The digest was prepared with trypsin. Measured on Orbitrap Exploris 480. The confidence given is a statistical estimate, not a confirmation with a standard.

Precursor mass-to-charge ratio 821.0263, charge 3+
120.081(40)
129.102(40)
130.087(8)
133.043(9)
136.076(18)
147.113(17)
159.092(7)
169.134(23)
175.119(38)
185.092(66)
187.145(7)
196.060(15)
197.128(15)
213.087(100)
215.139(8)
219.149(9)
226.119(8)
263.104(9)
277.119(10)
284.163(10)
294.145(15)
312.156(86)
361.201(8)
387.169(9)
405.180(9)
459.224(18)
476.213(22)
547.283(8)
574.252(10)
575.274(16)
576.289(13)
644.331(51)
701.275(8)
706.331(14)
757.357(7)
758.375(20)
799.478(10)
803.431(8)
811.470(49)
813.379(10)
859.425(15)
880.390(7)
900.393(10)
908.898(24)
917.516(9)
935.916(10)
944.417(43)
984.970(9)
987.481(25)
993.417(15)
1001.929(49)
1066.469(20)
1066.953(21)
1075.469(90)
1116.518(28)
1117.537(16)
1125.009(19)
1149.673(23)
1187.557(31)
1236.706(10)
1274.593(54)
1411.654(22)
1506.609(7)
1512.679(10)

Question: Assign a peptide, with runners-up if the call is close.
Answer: DPVFDAGSC(cam)THSAEQTNPWWR - 99%

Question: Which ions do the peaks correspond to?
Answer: 120.08: imm. F; 133.04: imm. C(cam); 159.09: imm. W; 169.13: PV-CO internal; 175.12: y1; 185.09: a2; 197.13: PV internal; 213.09: b2; 263.10: FD internal; 284.16: a3; 294.15: b3-H2O; 312.16: b3; 361.20: y2; 459.22: b4; 547.28: y3; 574.25: b5; 644.33: y4; 706.33: y11^2; 758.38: y5; 859.43: y6; 880.39: y14^2; 900.39: y15-NH3^2; 908.90: y15^2; 944.42: y16^2; 987.48: y7; 993.42: y17-NH3^2; 1001.93: y17^2; 1066.47: y18-H2O^2; 1066.95: y18-NH3^2; 1075.47: y18^2; 1116.52: y8; 1125.01: y19^2; 1187.56: y9; 1274.59: y10; 1411.65: y11

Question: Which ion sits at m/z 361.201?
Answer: That's y2 at m/z 361.201, in other words the last 2 residues (WR), charge 1+.

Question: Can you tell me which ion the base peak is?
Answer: The signal at m/z 213.087 is annotated b2: the first 2 residues (DP), charge 1+.

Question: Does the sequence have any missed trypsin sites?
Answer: Zero.